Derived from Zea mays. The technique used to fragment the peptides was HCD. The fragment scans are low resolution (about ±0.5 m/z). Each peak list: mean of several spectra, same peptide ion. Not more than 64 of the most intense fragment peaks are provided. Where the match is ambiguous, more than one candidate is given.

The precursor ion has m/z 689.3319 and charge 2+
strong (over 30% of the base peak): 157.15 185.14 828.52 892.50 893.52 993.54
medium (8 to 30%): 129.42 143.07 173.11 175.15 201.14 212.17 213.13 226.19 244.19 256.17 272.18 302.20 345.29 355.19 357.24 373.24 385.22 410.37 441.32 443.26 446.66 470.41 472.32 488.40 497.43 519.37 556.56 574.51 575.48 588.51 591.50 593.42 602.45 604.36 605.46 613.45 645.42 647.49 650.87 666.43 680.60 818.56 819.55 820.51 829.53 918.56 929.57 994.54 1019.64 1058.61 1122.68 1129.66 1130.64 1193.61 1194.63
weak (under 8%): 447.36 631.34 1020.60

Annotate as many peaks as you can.
y2 = 244.19; y3 = 345.29; y5 = 519.37; y6 = 666.43; y8 = 892.50; y9 = 993.54; y9²⁺ = 497.43; y10 = 1122.68; y11 = 1193.61; b2 = 185.14; b3 = 256.17; b4 = 385.22; y2-H2O = 226.19; a2 = 157.15; a4 = 357.24; p-H2O²⁺ = 680.60; y8 M+1 = 893.52; y9 M+1 = 994.54; y11 M+1 = 1194.63

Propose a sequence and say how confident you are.
- IAAETPEM(ox)SSTPK [99%]

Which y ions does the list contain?
y2, y3, y5, y6, y8, y9, y10 and y11.

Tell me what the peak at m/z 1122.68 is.
You are looking at y10 at m/z 1122.68, which corresponds to the last 10 residues (ETPEMSSTPK), charge 1+.